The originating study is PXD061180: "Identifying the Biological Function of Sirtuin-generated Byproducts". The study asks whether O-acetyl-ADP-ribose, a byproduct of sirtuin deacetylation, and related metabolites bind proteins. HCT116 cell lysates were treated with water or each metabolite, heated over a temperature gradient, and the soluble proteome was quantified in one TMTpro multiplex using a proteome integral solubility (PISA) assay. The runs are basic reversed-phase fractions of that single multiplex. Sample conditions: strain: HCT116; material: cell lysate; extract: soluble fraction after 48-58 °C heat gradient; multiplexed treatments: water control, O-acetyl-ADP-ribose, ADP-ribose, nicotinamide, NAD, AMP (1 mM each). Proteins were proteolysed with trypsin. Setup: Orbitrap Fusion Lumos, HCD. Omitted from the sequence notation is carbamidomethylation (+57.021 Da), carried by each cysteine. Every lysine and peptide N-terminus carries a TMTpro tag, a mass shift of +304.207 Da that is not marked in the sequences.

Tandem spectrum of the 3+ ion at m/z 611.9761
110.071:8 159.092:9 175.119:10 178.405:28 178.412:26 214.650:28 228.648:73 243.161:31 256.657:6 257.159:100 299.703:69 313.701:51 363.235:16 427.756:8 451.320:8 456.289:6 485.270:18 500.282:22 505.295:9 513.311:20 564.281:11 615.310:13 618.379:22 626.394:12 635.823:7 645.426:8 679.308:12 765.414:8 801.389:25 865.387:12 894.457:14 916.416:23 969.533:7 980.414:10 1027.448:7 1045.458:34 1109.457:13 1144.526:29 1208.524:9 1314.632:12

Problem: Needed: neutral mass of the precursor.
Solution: 1832.906 Da. Working: subtract the proton mass 1.00728 from the m/z, then multiply by 3.

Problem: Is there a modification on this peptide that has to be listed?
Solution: Yes, the peptide bears oxidation on M10.

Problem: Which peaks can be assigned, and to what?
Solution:
y1 +R	175.119
y4 +LM[Oxidation]E	564.281
y5 +D	679.308
y6 +W	865.387
y7 +D	980.414
y8 +E	1109.457
b4 2+	363.235
b5 2+ +E	427.756
b6 +D	969.533
b6 2+	485.270
b8 2+ +WD	635.823
y4-CH4SO	500.282
y5-CH4SO	615.310
y6-CH4SO	801.389
y7-CH4SO	916.416
y8-CH4SO	1045.458
H immonium	110.071
W immonium	159.092

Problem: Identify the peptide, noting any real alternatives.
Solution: HGIIEDWDLM[Oxidation]ER
Certainty: secure, 99%
Not ruled out: -